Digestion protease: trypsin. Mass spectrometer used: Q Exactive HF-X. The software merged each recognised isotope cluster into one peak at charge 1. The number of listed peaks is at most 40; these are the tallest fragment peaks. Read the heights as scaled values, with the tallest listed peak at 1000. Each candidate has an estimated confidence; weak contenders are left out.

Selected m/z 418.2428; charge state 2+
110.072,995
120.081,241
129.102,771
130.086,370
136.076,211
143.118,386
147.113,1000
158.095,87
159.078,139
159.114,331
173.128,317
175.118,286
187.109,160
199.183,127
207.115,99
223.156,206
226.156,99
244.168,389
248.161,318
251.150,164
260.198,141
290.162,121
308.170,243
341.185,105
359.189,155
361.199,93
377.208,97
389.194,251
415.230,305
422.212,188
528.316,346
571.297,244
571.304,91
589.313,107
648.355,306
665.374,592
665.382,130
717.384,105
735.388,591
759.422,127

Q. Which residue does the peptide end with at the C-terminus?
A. It is lysine (K).

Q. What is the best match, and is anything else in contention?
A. AVHIGNPK
Confidence in the match: very high

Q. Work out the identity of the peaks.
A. [(147.113, "y1 +K"), (244.168, "y2 +P"), (415.230, "y4 +GN"), (528.316, "y5 +I"), (665.374, "y6 +H"), (308.170, "b3 +AVH"), (129.102, "y1-H2O"), (130.086, "y1-NH3"), (226.156, "y2-H2O"), (341.185, "y3-NH3"), (648.355, "y6-NH3"), (290.162, "b3-H2O"), (143.118, "a2"), (223.156, "int. HI-CO"), (251.150, "int. HI"), (110.072, "H immonium")]

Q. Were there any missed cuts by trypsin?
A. No, none.

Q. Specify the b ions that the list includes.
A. b3.

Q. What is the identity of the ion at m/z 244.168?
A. mz=244.168; ion=y2; description=the last 2 residues (PK), charge 1+